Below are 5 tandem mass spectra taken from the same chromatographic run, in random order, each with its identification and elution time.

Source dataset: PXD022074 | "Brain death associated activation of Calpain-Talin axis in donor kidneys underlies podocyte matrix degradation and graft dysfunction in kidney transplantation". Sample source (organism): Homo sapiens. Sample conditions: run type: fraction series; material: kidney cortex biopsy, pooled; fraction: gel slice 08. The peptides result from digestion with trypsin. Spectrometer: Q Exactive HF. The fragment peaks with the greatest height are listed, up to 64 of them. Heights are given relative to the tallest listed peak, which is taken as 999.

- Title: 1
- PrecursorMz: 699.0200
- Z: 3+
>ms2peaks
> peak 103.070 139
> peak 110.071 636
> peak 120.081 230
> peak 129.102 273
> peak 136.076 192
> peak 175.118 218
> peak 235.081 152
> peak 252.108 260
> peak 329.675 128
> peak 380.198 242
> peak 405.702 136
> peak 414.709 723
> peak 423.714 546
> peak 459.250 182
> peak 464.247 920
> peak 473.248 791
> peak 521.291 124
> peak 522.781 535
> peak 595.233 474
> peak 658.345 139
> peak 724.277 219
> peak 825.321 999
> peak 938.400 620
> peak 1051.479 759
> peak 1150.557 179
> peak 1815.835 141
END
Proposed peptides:
1) NHGVLHTSVVLLTEMC[+57.0215]ER (99%)
Fragment assignments:
| m/z | ion |
|---|---|
| 175.12 | y1 |
| 595.23 | y4 |
| 724.28 | y5 |
| 825.32 | y6 |
| 938.40 | y7 |
| 1051.48 | y8 |
| 1150.56 | y9 |
| 252.11 | b2 |
| 658.35 | b6 |
| 329.68 | b6 2+ |
| 380.20 | b7 2+ |
| 423.71 | b8 2+ |
| 473.25 | b9 2+ |
| 522.78 | b10 2+ |
| 235.08 | b2-NH3 |
| 414.71 | b8-H2O 2+ |
| 464.25 | b9-H2O 2+ |
| 110.07 | imm H |
Elution time: 62.8 minutes

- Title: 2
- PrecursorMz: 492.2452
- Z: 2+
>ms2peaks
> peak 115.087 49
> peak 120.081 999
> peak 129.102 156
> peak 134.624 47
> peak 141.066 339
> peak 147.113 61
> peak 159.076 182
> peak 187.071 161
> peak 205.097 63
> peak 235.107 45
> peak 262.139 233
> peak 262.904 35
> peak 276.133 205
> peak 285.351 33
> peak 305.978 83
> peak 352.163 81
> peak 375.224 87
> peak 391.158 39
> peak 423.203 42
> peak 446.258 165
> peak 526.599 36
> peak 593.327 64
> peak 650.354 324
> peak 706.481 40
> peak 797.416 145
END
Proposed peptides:
1) ADFGFAIDK (99%)
Fragment assignments:
| m/z | ion |
|---|---|
| 147.11 | y1 |
| 262.14 | y2 |
| 375.22 | y3 |
| 446.26 | y4 |
| 593.33 | y5 |
| 650.35 | y6 |
| 797.42 | y7 |
| 187.07 | b2 |
| 391.16 | b4 |
| 129.10 | y1-H2O |
| 159.08 | a2 |
| 205.10 | FG internal |
| 276.13 | GFA internal |
| 352.16 | FGF internal |
| 423.20 | FGFA internal |
| 120.08 | imm F |
Elution time: 49.9 minutes

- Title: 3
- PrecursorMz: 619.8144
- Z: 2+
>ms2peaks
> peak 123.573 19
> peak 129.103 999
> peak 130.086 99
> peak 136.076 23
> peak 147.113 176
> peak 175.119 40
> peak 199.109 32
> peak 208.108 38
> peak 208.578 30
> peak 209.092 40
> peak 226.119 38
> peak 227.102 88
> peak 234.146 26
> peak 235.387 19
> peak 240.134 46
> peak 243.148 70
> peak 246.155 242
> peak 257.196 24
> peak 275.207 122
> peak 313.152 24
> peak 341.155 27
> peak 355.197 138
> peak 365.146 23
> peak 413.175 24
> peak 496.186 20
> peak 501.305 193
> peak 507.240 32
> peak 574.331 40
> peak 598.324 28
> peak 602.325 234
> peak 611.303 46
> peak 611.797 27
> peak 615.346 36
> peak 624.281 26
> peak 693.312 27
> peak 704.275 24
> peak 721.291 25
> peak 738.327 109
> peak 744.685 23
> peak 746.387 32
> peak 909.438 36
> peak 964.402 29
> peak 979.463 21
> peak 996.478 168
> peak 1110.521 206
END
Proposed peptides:
1) KNSYMNPEKK (99%)
Fragment assignments:
| m/z | ion |
|---|---|
| 147.11 | y1 |
| 275.21 | y2 |
| 501.31 | y4 |
| 615.35 | y5 |
| 746.39 | y6 |
| 909.44 | y7 |
| 996.48 | y8 |
| 1110.52 | y9 |
| 243.15 | b2 |
| 624.28 | b5 |
| 738.33 | b6 |
| 129.10 | y1-H2O |
| 130.09 | y1-NH3 |
| 257.20 | y2-H2O |
| 598.32 | y5-NH3 |
| 979.46 | y8-NH3 |
| 226.12 | b2-NH3 |
| 313.15 | b3-NH3 |
| 721.29 | b6-NH3 |
| 611.30 | p-NH3 2+ |
| 355.20 | PEK internal |
| 365.15 | NSY internal |
| 496.19 | NSYM internal |
| 136.08 | imm Y |
Elution time: 20.9 minutes

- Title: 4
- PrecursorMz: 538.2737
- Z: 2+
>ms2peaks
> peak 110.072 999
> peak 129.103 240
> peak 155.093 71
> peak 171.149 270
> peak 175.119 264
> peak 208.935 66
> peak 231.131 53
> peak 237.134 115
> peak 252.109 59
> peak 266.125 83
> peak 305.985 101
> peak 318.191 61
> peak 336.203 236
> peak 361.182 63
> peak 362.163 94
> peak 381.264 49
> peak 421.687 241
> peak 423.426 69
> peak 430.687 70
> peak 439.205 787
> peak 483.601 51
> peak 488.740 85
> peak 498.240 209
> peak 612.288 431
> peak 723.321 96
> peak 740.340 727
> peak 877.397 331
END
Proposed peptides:
1) VVHQNHGER (99%)
Fragment assignments:
| m/z | ion |
|---|---|
| 175.12 | y1 |
| 361.18 | y3 |
| 498.24 | y4 |
| 612.29 | y5 |
| 740.34 | y6 |
| 877.40 | y7 |
| 439.21 | y7 2+ |
| 488.74 | y8 2+ |
| 336.20 | b3 |
| 723.32 | y6-NH3 |
| 362.16 | y6-NH3 2+ |
| 430.69 | y7-NH3 2+ |
| 318.19 | b3-H2O |
| 171.15 | a2 |
| 237.13 | VH internal |
| 252.11 | NH internal |
| 266.13 | HQ internal |
| 110.07 | imm H |
Elution time: 17.3 minutes

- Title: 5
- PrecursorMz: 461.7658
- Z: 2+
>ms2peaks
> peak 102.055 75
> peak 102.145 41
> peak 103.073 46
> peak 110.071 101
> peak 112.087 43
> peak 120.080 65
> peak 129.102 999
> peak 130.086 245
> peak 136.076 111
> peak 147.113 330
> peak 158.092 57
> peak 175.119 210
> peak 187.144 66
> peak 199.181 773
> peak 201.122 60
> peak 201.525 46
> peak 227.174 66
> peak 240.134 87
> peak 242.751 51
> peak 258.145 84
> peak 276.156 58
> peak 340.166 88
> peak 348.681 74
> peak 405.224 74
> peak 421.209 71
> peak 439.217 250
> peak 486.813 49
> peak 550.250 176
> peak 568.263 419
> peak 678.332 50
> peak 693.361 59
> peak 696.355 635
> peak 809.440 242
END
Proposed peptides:
1) LLKEYEK (99%)
Fragment assignments:
| m/z | ion |
|---|---|
| 147.11 | y1 |
| 276.16 | y2 |
| 439.22 | y3 |
| 568.26 | y4 |
| 696.36 | y5 |
| 348.68 | y5 2+ |
| 809.44 | y6 |
| 405.22 | y6 2+ |
| 227.17 | b2 |
| 129.10 | y1-H2O |
| 130.09 | y1-NH3 |
| 258.15 | y2-H2O |
| 421.21 | y3-H2O |
| 550.25 | y4-H2O |
| 340.17 | y5-NH3 2+ |
| 199.18 | a2 |
| 102.06 | imm E |
| 136.08 | imm Y |
Elution time: 24.9 minutes